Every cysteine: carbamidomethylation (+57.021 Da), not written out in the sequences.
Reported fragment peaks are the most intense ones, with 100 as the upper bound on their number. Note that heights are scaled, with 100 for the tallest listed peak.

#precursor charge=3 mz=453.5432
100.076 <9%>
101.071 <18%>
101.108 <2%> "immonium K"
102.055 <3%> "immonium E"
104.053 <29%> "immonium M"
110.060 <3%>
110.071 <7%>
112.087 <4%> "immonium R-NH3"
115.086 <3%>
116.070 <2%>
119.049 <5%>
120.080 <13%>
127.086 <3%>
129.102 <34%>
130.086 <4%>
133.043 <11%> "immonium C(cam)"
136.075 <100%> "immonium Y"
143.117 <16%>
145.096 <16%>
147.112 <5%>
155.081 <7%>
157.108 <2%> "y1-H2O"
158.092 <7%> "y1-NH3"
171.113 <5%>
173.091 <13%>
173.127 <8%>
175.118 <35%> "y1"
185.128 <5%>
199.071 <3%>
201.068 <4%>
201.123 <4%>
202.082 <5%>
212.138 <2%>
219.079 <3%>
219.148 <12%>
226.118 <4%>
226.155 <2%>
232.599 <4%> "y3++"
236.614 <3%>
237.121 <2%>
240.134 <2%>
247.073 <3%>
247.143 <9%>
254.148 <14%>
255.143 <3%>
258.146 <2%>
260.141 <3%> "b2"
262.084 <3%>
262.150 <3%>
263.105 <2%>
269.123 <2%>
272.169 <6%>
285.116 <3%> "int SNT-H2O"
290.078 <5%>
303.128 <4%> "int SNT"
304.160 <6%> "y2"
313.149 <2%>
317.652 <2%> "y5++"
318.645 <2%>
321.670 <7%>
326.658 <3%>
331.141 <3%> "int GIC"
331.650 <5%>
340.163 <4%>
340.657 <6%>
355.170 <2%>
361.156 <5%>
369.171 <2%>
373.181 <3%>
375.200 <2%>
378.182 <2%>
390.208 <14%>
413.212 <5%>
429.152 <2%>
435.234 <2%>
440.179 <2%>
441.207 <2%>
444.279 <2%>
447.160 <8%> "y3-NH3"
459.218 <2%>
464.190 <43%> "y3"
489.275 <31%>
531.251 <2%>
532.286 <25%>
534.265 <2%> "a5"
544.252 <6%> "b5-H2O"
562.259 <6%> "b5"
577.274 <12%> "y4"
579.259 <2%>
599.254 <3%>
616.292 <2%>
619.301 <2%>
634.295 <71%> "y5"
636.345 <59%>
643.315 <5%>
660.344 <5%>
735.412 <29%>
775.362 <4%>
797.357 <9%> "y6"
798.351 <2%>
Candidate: MKSNTYGICER - confident, 99%
Modified residues: only the fixed ones
Elemental formula: C55H91N17O19S2
Calculated monoisotopic mass: 1357.6119 Da
Precursor mass error: -3.0 ppm
Explained intensity: 42%
Bond coverage: 7 of 10
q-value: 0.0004
Protein: Putative RNA polymerase-binding protein DksA (NITMOv2_0208, A0A0K2G7Q6)
Organism: Nitrospira moscoviensis
Neutral mass: 1357.608 Da
Another precursor seems to contribute: ATVFVQSR (2+), giving b2 173.091, y2 262.150, y3 390.208, y4 489.275, y5 636.345, y6 735.412

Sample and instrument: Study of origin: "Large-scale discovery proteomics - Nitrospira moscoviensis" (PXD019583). Organism: Nitrospira moscoviensis. Conditions of this sample: run type: fraction series; strain: M-1; genome: NZ_CP011801.1; material: cells; medium: NOB mineral salts medium with nitrite; setting: membrane bioreactor, steady state; extract: soluble protein fraction, high pH reversed-phase fractionated; fraction: high pH fraction 3. Peptides were generated by digestion with trypsin. Instrument = Q Exactive.